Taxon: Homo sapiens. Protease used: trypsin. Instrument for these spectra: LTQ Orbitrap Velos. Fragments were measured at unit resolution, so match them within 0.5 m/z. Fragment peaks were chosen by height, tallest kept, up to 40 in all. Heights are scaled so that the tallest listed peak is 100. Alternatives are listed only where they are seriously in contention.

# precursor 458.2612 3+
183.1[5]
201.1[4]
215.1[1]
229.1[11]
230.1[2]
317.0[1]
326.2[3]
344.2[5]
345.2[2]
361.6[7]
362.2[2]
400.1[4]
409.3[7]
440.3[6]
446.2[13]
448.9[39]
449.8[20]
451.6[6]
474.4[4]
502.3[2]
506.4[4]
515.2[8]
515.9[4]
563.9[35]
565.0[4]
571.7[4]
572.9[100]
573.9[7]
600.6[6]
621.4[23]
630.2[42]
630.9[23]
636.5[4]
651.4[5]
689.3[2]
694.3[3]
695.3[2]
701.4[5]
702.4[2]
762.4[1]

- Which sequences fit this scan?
  LDDLVR[+10.0083]PYVHK[+8.0142]
Certainty: 99%

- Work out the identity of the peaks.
  m/z 201.1: a2
m/z 229.1: b2
m/z 344.2: b3
m/z 409.3: y6++
m/z 563.9: y9-H2O++
m/z 572.9: y9++
m/z 621.4: y10-H2O++
m/z 630.2: y10++
m/z 651.4: y5

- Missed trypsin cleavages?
  Missed cleavages: none.

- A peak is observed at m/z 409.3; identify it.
  The m/z 409.3 peak is y6++, meaning the last 6 residues (RPYVHK), charge 2+.

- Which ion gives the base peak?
  You are looking at y9++ at m/z 572.9, which corresponds to the last 9 residues (DLVRPYVHK), charge 2+.